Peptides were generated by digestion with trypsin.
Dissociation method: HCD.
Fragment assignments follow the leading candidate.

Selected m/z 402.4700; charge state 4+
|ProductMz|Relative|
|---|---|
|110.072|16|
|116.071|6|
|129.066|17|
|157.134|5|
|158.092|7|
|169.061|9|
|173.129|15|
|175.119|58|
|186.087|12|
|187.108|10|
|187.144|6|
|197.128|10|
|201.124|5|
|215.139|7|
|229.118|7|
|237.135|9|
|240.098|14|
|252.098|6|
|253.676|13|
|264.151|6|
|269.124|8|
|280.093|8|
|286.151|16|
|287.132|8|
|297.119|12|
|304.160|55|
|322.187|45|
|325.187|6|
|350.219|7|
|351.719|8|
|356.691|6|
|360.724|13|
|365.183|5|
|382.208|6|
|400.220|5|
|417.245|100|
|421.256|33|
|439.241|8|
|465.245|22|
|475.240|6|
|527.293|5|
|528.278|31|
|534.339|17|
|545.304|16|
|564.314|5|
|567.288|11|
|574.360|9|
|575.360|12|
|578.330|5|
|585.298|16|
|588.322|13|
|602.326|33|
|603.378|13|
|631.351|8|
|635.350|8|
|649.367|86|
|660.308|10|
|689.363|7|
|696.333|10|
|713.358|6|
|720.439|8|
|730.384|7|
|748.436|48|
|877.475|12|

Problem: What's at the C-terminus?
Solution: R, that is, arginine.

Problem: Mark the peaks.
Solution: 175.12 = y1 +R, 304.16 = y2 +E, 417.25 = y3 +L, 545.30 = y4 +Q, 602.33 = y5 +G, 730.38 = y6 +Q, 322.19 = b3 +AIH, 421.26 = b4 +V, 534.34 = b5 +L, 649.37 = b6 +D, 325.19 = b6²⁺, 748.44 = b7 +V, 877.48 = b8 +E, 439.24 = b8²⁺, 158.09 = y1-NH3, 286.15 = y2-H2O, 287.13 = y2-NH3, 400.22 = y3-NH3, 527.29 = y4-H2O, 528.28 = y4-NH3, 264.15 = y4-H2O²⁺, 585.30 = y5-NH3, 713.36 = y6-NH3, 356.69 = y6-H2O²⁺, 631.35 = b6-H2O, 157.13 = a2, 720.44 = a7, 186.09 = int(QG), 201.12 = int(LD-CO), 229.12 = int(LD), 237.14 = int(HV), 350.22 = int(IHV), 465.25 = int(HVLD), 110.07 = H immonium

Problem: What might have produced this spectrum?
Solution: AIHVLDVEQGQLER 99%

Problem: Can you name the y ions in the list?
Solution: y1, y2, y3, y4, y5 and y6.

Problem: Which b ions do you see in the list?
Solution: b3, b4, b5, b6, b7 and b8.

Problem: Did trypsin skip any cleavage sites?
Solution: No, none.

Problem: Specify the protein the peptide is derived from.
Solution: WD repeat-containing protein 55 (WDR55, Q9H6Y2), residues 107 to 120.